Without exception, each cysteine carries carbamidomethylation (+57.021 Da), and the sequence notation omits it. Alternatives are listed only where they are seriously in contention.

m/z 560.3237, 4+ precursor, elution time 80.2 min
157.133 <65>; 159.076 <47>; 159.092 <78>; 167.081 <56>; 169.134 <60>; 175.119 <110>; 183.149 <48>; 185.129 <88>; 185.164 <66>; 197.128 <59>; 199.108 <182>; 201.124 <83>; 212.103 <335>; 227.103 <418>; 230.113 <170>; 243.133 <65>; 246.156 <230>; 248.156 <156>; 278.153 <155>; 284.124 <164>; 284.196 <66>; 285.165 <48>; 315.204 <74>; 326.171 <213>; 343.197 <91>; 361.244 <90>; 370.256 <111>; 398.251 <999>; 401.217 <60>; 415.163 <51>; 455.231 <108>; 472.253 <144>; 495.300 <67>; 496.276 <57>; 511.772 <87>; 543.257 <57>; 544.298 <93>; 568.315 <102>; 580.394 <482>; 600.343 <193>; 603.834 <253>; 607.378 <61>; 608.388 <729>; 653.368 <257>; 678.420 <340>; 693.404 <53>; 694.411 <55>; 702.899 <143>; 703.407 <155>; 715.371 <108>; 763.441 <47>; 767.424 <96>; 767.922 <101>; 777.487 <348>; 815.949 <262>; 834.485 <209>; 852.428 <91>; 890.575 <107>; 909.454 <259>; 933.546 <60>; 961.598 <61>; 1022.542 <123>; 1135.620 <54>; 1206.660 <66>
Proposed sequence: RGALPLPEVVALLGHDKPEAR (almost certain)
Intensity explained: 71% | Bonds covered: 17 of 20 | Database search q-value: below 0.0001
Peak annotations:
internal AL-CO 157.13
y1 175.12
internal AL 185.13
internal PE-CO 199.11
internal PE 227.10
y2 246.16
b5 2+ 248.16
internal VAL 284.20
b3 285.17
internal PEV 326.17
a4 370.26
b4 398.25
y8 2+ 455.23
y4 472.25
b5 495.30
internal PEVVA 496.28
y9 2+ 511.77
y15 3+ 544.30
y10 2+ 568.32
a6 580.39
y5 600.34
y11 2+ 603.83
b6 608.39
y12 2+ 653.37
y13 2+ 702.90
y13 2+ iso1 703.41
y6 715.37
y14 2+ 767.42
y14 2+ iso1 767.92
y15 2+ 815.95
b8 834.49
y7 852.43
y8 909.45
b9 933.55
y9 1022.54
y10 1135.62
y11 1206.66

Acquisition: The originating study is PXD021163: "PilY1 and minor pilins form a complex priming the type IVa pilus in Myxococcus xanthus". In terms of species, the sample is from Myxococcus xanthus DK 1622. The sample: strain: DK1622 derivative. The enzyme used for digestion was trypsin. Measured on Q Exactive.